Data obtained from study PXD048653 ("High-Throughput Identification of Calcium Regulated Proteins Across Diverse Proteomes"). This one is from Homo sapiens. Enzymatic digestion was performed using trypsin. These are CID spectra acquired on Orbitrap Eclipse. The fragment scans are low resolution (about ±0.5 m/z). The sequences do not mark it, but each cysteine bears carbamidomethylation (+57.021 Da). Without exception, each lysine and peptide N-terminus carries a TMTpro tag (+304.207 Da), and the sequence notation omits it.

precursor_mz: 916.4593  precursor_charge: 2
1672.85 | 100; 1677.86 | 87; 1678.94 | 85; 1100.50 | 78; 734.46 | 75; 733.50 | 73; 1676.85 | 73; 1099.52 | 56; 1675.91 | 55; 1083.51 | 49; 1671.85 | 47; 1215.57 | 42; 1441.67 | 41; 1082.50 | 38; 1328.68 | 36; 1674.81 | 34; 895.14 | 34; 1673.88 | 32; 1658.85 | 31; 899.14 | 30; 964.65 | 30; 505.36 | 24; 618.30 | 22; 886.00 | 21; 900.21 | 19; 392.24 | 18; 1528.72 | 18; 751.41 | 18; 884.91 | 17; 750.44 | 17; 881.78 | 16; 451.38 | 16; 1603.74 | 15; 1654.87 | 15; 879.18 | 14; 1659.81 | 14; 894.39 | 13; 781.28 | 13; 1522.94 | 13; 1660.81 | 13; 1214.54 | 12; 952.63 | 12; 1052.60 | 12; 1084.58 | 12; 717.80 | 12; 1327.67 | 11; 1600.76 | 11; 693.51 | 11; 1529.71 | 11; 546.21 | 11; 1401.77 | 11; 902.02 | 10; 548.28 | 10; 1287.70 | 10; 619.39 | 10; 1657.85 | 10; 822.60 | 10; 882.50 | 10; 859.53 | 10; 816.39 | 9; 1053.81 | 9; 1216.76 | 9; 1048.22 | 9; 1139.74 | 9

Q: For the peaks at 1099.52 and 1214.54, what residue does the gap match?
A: The residue matching the gap of 115.02 is aspartate (D), residue mass 115.03.

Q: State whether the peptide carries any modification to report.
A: Yes, the peptide has dioxidation on W5.

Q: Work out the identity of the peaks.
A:
* 392.24 = b1
* 505.36 = b2
* 546.21 = y4
* 618.30 = b3
* 619.39 = b3+i
* 693.51 = y5
* 733.50 = b4
* 1052.60 = b6
* 1099.52 = y8
* 1139.74 = b7
* 1214.54 = y9
* 1327.67 = y10
* 1528.72 = b10
* 1529.71 = b10+i
* 1657.85 = b11

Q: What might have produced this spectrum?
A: SILDW(diox)TSFNQER
Match confidence: very likely, 90%

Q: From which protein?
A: Alpha-galactosidase A (GLA, P06280), residues 241 to 252.

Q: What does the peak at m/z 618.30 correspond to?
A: Peak at m/z 618.30, assigned b3: the first 3 residues (SIL), charge 1+.

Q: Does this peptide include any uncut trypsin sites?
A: No missed sites.